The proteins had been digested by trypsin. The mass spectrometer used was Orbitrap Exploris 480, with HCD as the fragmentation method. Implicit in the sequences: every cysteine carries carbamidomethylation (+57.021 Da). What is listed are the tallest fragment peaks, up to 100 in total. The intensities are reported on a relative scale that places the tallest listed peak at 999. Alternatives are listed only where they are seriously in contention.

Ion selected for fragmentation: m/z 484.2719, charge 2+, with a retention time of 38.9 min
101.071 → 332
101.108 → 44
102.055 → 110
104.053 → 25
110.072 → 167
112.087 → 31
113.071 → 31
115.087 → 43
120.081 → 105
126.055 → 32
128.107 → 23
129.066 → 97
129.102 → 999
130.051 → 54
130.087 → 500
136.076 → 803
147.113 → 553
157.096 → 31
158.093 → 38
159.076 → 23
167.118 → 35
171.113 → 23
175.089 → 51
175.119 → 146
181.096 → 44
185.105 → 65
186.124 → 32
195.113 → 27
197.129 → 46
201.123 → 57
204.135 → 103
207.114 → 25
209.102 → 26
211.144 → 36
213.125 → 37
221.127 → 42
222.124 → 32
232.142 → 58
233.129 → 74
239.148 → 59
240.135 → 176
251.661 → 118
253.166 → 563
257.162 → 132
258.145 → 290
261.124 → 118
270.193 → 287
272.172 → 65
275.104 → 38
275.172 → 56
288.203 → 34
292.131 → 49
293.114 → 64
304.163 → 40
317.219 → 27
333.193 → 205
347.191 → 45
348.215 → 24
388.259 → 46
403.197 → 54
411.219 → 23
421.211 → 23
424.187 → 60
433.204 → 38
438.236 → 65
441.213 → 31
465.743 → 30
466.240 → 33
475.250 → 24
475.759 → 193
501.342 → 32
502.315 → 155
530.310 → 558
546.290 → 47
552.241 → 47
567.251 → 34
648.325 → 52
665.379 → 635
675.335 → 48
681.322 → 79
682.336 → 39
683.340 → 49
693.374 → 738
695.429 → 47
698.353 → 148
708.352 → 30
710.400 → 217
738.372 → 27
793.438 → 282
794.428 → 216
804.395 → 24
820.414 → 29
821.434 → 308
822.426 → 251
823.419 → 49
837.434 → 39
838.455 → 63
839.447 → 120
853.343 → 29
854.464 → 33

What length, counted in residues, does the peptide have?
The peptide is 7 residues long.

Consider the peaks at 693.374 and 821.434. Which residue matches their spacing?
Here the gap is 128.060, a match for glutamine (Q) with its residue mass of 128.059.

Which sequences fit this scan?
1. IRPYYQK | 0.95

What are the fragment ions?
101.071 imm Q; 101.108 imm K; 112.087 imm R-NH3; 129.102 y1-H2O+; 130.087 y1-NH3+; 136.076 imm Y; 147.113 y1+; 233.129 internal-PY-CO; 253.166 b2-NH3+; 257.162 y2-H2O+; 258.145 y2-NH3+; 261.124 internal-PY; 270.193 b2+; 275.172 y2+; 292.131 internal-YQ; 347.191 b5++; 411.219 b6++; 421.211 y3-NH3+; 424.187 internal-PYY; 438.236 y3+; 475.759 precursor-NH3++; 502.315 a4+; 530.310 b4+; 665.379 a5+; 681.322 y5-NH3+; 693.374 b5+; 698.353 y5+; 793.438 a6+; 821.434 b6+; 837.434 y6-NH3+

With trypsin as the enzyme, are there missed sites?
None present.

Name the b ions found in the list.
b2, b4, b5 and b6.